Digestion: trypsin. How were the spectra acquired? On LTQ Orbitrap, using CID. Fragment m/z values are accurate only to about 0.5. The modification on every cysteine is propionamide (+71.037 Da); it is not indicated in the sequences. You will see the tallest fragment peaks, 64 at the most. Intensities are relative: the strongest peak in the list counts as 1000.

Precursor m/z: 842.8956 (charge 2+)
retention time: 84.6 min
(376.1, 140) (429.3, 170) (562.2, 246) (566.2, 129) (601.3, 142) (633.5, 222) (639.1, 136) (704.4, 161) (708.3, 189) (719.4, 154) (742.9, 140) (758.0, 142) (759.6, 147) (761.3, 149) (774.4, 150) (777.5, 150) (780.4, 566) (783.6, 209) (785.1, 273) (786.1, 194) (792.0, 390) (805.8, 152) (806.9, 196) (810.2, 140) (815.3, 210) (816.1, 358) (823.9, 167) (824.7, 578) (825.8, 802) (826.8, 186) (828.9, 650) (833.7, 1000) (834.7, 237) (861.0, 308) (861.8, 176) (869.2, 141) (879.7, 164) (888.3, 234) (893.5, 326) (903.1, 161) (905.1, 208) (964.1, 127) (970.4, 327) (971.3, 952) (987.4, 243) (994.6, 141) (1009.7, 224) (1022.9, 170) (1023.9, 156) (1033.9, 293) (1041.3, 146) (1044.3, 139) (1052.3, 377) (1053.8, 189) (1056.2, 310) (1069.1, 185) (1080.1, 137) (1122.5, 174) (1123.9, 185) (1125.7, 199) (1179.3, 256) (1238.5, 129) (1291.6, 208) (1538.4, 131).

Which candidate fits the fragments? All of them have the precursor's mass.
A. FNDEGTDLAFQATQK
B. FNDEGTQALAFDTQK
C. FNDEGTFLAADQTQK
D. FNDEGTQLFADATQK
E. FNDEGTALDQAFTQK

It's D: FNDEGTQLFADATQK. b and y ions that find a matching peak: 6 for A, 7 for B, 6 for C, 13 for D and 5 for E.

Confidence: 0.99
Explained peaks: y3+ = 376.1 | y5+ = 562.2 | y6+ = 633.5 | y7+ = 780.4 | b7+ = 792.0 | precursor-H2O++ = 833.7 | b8-NH3+ = 888.3 | y8+ = 893.5 | b9+ = 1052.3 | y10+ = 1122.5 | b11+ = 1238.5 | b12-H2O+ or y12-NH3+ = 1291.6 | b14+ = 1538.4